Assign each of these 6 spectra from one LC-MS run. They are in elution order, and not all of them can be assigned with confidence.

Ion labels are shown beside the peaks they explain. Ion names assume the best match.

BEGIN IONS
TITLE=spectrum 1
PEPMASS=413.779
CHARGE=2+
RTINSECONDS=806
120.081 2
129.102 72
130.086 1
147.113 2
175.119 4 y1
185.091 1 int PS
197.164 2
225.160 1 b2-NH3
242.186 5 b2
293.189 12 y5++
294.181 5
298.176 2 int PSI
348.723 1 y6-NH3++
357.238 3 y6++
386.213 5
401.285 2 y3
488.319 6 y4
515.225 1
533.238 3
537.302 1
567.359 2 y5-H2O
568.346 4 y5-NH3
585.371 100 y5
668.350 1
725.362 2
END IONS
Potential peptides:
* LKPSILR (probable)
PTMs: none
Chemical formula: C38H71N11O9

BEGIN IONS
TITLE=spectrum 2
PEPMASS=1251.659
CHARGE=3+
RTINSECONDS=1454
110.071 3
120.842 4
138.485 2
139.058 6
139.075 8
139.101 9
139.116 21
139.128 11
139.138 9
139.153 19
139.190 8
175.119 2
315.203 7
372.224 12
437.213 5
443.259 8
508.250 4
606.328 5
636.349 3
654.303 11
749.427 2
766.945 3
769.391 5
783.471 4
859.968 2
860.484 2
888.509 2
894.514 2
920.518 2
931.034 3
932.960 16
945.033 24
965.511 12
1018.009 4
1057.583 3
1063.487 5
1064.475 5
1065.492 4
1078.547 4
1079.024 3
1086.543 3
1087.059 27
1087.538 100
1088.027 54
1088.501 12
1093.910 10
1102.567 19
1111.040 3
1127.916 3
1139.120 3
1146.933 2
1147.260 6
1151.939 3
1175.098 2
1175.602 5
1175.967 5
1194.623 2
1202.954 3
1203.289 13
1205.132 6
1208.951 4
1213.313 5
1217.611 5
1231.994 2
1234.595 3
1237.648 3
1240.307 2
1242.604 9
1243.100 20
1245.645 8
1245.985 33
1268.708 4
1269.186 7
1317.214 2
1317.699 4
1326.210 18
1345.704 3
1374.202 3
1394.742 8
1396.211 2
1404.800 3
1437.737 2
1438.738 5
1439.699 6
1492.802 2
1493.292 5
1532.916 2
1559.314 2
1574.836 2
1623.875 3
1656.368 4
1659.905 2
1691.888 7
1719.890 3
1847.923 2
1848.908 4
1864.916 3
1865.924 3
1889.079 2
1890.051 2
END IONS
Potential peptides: unknown

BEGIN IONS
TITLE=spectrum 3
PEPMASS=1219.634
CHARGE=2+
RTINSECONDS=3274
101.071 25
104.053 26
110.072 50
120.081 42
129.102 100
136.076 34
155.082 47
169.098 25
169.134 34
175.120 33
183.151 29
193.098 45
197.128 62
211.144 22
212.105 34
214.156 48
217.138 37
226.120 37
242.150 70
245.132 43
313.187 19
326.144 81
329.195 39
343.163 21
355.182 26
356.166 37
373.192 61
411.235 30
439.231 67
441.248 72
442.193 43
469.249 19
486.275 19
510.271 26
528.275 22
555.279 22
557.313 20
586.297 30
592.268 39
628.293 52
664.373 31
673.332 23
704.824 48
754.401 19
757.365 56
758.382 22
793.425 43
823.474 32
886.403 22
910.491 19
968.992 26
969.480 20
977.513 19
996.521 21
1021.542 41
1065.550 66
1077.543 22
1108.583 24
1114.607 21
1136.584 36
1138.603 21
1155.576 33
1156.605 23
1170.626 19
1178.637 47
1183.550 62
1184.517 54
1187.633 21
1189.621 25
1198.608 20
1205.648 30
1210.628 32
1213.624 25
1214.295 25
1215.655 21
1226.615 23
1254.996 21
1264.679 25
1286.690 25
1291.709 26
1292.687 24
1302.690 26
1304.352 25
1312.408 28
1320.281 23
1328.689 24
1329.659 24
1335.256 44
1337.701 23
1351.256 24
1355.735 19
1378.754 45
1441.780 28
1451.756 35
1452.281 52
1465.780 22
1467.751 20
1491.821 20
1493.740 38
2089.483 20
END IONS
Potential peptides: not identified

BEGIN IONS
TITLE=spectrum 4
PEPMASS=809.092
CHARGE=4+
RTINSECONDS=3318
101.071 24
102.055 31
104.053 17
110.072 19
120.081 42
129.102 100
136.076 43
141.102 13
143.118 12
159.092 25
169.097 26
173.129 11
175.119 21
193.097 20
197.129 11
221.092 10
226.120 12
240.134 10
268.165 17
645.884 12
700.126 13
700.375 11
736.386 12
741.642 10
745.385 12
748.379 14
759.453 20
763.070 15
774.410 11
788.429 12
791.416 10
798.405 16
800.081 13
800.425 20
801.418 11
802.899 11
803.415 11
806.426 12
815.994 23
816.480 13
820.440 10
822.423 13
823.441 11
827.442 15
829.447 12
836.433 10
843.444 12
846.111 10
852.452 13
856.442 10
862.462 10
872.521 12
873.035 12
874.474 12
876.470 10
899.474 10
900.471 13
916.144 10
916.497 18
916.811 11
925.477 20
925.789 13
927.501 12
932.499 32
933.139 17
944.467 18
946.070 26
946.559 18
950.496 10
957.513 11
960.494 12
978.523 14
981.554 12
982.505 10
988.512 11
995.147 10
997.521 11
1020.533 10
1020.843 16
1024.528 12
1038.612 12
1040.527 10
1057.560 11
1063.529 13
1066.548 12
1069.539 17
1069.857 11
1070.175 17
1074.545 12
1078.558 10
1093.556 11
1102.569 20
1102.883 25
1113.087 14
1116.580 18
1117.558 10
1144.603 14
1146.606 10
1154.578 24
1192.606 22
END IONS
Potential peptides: no confident match

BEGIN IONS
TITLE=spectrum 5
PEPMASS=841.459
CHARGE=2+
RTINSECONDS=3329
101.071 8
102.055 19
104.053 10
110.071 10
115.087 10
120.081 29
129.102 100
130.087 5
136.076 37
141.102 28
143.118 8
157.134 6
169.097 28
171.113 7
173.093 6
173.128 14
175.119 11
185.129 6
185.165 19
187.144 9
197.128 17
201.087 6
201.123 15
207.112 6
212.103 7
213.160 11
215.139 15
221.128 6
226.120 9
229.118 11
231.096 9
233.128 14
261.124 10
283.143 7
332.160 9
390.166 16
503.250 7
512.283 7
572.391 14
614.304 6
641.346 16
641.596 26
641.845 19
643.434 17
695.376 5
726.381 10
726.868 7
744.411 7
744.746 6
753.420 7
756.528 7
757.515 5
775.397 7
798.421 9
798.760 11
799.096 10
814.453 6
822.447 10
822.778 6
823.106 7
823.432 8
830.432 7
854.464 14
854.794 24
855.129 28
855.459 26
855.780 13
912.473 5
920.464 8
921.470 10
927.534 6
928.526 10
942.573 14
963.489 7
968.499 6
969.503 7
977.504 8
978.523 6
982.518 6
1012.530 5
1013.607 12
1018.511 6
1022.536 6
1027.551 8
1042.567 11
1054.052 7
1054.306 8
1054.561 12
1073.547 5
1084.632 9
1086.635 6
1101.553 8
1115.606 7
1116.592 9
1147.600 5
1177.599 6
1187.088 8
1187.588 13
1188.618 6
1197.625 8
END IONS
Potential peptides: no confident match

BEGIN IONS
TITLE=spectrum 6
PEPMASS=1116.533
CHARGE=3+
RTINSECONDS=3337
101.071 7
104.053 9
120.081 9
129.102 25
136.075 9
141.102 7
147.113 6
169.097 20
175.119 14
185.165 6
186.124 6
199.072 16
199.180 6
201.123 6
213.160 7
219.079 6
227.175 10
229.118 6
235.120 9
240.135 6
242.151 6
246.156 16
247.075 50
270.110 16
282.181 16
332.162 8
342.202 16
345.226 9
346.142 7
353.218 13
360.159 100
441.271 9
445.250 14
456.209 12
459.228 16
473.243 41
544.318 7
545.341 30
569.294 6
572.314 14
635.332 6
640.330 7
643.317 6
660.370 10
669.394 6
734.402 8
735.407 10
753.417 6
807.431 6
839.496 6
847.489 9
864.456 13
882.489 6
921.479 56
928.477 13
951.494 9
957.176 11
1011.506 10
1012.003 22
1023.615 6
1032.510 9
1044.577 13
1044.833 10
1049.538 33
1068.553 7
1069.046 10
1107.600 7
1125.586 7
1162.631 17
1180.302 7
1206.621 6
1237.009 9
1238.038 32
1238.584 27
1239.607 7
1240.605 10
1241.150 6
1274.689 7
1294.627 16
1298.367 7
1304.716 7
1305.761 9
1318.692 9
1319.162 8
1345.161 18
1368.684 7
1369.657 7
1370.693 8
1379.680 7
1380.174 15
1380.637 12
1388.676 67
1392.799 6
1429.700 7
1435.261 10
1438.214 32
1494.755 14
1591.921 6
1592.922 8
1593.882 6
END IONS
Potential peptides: not identified

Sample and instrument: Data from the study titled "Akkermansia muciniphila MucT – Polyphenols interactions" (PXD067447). The biological material was derived from Akkermansia muciniphila ATCC BAA-835. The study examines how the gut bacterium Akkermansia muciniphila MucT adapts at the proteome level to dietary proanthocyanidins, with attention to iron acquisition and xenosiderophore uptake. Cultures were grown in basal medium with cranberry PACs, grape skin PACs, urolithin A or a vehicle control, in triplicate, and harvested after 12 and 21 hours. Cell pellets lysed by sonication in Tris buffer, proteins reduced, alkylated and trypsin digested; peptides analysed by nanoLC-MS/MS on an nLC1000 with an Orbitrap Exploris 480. Recorded for this sample: strain: MucT (ATCC BAA-835); material: cells; medium: basal medium; treatment: vehicle control; time: 21 h. Proteins were proteolysed with trypsin. Setup: Orbitrap Exploris 480, HCD.